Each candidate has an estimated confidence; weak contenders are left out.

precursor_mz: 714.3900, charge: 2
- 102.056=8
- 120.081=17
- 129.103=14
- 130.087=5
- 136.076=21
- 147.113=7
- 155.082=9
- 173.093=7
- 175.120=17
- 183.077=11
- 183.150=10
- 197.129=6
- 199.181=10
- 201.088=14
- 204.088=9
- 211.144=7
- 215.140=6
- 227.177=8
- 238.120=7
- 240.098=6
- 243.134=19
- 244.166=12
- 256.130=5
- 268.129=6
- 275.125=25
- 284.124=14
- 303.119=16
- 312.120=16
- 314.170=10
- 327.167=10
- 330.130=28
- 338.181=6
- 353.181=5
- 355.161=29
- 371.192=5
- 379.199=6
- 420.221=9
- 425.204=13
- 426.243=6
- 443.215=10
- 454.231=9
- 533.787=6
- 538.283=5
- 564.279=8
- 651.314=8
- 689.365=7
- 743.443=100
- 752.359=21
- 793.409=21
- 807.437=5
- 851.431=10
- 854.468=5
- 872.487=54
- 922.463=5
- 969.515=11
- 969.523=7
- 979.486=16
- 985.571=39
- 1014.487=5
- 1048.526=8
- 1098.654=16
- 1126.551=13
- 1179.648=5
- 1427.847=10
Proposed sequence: EAELLEPLLSSAR
Confidence in the match: almost certain, 99%
Mods: none
Chemical formula: C62H106N16O22
Monoisotopic mass: 1426.7668 Da
Error: -0.9 ppm
Share of listed intensity explained: 50%
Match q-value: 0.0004
Taxon: Sordaria macrospora
Order not fixed by the main ion series: E1-A2, P7-L9, S10-A12
Annotation: {"102.056": "a1", "173.093": "a2", "175.120": "y1", "183.077": "b2-18", "183.150": "int. PL-28", "199.181": "int. LL-28", "201.088": "b2", "211.144": "int. PL", "215.140": "int. EL-28", "227.177": "int. LL", "243.134": "int. EL", "312.120": "b3-18", "314.170": "int. AEL", "330.130": "b3", "420.221": "y4", "425.204": "b4-18", "443.215": "b4", "743.443": "y7", "854.468": "y8-18", "872.487": "y8", "985.571": "y9", "1098.654": "y10"}

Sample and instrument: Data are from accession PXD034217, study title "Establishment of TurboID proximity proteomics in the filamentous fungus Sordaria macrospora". The analysed material came from Sordaria macrospora. Sample conditions: material: mycelium; medium: Sordaria Westergaard's medium with 50 nM biotin and 40 mg/L arginine; time: 4 days growth; treatment: biotin boost 10 µM, 30 min; extract: biotin affinity purification (Strep-Tactin). The digest was prepared with trypsin. Which instrument? Q Exactive HF. Fragments with a clear isotope pattern were recalculated as singly charged ions.